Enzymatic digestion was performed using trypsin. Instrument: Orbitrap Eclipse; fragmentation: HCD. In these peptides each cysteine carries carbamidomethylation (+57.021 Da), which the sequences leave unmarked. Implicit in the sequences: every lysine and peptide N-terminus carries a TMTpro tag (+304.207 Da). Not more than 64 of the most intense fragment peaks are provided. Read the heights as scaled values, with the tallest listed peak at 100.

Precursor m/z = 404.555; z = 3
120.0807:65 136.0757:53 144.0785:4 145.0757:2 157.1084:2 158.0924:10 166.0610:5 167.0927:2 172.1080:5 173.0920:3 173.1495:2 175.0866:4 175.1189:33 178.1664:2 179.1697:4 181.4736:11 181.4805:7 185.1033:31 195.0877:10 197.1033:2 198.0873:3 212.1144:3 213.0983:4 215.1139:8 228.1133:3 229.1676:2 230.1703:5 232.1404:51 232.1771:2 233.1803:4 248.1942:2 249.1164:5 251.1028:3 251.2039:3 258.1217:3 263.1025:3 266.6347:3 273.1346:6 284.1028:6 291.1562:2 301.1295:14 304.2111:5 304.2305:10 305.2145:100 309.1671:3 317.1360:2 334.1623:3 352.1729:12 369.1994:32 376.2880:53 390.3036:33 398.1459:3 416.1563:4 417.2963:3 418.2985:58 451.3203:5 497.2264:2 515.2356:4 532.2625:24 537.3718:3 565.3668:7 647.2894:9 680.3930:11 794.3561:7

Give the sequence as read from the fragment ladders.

Neutral mass 1210.643 Da (precursor m/z 404.555, 3+).

Beginning at water plus a proton (19.018), read the y ions from the C-terminus:
y1 175.1189: +156.1011 = R
y2 232.1404: +57.0215 = G
y3 369.1994: +137.0590 = H
y4 532.2625: +163.0631 = Y
y5 647.2894: +115.0269 = D
y6 794.3561: +147.0667 = F
Going from the last y ion to the whole peptide (MH+): 417.29 = L/I with the terminal +304.21

From the N-terminus, the b series, with one proton (1.007) as its origin:
b1 418.2985: +417.2912 = L/I with the terminal +304.21
b2 565.3668: +147.0683 = F
b3 680.3930: +115.0262 = D

The match is the peptide LFDYHGR. Its calculated mass is 1210.642 Da. The mass differences alone cannot distinguish L from I.

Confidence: very high, 99%
Identified fragments: 175.1189 [y1], 232.1404 [y2], 369.1994 [y3], 185.1033 [y3²⁺], 532.2625 [y4], 266.6347 [y4²⁺], 647.2894 [y5], 794.3561 [y6], 418.2985 [b1], 565.3668 [b2], 680.3930 [b3], 157.1084 [y1-H2O], 158.0924 [y1-NH3], 215.1139 [y2-NH3], 352.1729 [y3-NH3], 515.2356 [y4-NH3], 258.1217 [y4-NH3²⁺], 390.3036 [a1], 537.3718 [a2], 167.0927 [internal-HG-CO], 195.0877 [internal-HG], 263.1025 [internal-FD], 273.1346 [internal-YH-CO], 301.1295 [internal-YH], 416.1563 [internal-DYH], 120.0807 [Imm-F], 136.0757 [Imm-Y], 305.2145 [tag ion]